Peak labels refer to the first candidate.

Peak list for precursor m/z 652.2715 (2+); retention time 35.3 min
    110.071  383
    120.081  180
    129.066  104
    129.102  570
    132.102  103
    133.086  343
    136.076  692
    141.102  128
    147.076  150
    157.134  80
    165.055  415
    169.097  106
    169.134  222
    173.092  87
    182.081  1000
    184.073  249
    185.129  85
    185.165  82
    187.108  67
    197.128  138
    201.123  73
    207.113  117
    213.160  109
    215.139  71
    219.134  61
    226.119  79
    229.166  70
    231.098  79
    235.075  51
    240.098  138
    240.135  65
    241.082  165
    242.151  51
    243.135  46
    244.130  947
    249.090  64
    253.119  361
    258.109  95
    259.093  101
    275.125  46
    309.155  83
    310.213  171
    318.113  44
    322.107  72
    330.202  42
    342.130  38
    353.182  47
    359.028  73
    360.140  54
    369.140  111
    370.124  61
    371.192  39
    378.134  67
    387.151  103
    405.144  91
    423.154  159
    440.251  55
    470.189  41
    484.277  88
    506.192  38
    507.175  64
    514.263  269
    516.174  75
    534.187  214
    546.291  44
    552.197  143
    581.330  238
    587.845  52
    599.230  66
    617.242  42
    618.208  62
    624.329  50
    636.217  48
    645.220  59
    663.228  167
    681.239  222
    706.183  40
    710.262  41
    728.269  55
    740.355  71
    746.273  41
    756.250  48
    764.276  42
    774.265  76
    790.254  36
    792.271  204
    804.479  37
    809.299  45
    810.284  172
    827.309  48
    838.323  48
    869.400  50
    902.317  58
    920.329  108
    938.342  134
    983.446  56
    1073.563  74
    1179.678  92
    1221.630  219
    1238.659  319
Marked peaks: 182.08 = y1, 136.08 = imm(Y), 253.12 = y2, 681.24 = b6, 534.19 = b5-H2O, 792.27 = b7-H2O, 810.28 = b7, 663.23 = b6-H2O, 423.15 = b4, 147.08 = a2, 552.20 = b5, 938.34 = b8, 369.14 = internal EEQ-H2O, 920.33 = b8-H2O, 387.15 = internal EEQ, 258.11 = b3-CH4SO, 405.14 = b4-H2O, 322.11 = b3, 378.13 = internal M[Oxidation]TE, 507.18 = internal M[Oxidation]TEE, 360.14 = internal TEE, 353.18 = internal EQI-H2O, 617.24 = b6-CH4SO, 371.19 = internal EQI, 342.13 = internal TEE-H2O
Top candidate: SSM[Oxidation]TEEEQIAY, 0.99
PTMs: oxidation on M3 | Mass error: -0.1 ppm | Matched intensity: 34% | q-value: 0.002 | Source protein: 26S proteasome non-ATPase regulatory subunit 4 (PSMD4, P55036) | Location: 279-289 | Protein's organism: Homo sapiens | Observed mass: 1302.528 Da

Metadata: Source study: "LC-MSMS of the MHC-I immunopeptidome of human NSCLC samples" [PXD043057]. The biological source of the sample is Homo sapiens. Recorded for this sample: material: lung tumor tissue; clinical group: non-small cell lung carcinoma; extract: MHC class I immunoprecipitation (W6/32), eluted peptides. No protease was added before measurement. Analysis was carried out on orbitrap.